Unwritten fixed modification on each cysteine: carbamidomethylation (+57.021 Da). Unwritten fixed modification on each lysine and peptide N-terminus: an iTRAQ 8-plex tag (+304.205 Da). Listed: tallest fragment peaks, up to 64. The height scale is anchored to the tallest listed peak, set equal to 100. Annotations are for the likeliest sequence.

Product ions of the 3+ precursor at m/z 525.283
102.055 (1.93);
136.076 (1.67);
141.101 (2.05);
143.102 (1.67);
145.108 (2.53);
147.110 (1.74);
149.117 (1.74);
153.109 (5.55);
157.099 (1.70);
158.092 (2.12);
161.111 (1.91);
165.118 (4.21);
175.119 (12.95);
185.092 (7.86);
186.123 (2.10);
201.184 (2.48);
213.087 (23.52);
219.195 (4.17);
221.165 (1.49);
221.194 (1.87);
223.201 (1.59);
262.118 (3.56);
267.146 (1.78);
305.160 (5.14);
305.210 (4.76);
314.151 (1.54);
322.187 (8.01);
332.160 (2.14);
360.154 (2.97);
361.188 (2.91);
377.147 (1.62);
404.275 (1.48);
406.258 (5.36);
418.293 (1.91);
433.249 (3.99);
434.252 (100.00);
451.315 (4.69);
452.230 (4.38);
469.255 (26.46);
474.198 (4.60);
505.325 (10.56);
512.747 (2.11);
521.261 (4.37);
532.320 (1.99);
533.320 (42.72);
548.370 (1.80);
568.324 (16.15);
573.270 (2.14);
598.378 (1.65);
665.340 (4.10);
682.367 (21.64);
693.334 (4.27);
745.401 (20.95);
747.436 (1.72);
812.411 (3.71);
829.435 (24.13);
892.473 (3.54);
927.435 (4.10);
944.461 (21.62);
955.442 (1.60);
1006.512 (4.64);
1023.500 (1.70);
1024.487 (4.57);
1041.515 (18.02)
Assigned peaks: 175.119 is y1 +R, 322.187 is y2 +F, 469.255 is y3 +F, 568.324 is y4 +V, 682.367 is y5 +N, 829.435 is y6 +F, 944.461 is y7 +D, 1041.515 is y8 +P, 521.261 is y8^2+, 434.252 is b1 +E, 533.320 is b2 +V, 745.401 is b4 +PD, 892.473 is b5 +F, 1006.512 is b6 +N, 158.092 is y1-NH3, 305.160 is y2-NH3, 452.230 is y3-NH3, 665.340 is y5-NH3, 812.411 is y6-NH3, 927.435 is y7-NH3, 1023.500 is y8-H2O, 1024.487 is y8-NH3, 512.747 is y8-NH3^2+, 406.258 is a1, 505.325 is a2, 185.092 is int(PD-CO), 213.087 is int(PD), 262.118 is int(FN), 360.154 is int(PDF), 361.188 is int(FNV), 377.147 is int(DFN), 474.198 is int(PDFN), 573.270 is int(PDFNV), 102.055 is Imm-E, 305.210 is tag ion
Candidates, best first:
1) EVPDFNVFFR | very strong
Protein's organism: Phaeodactylum tricornutum
Measured neutral mass: 1572.827 Da
Order not fixed by the main ion series: none

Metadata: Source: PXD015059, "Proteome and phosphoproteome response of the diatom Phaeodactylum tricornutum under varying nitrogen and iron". The sample analysed here came from Phaeodactylum tricornutum. Conditions of this sample: material: cells. Digested with trypsin. Instrument = LTQ Orbitrap Velos.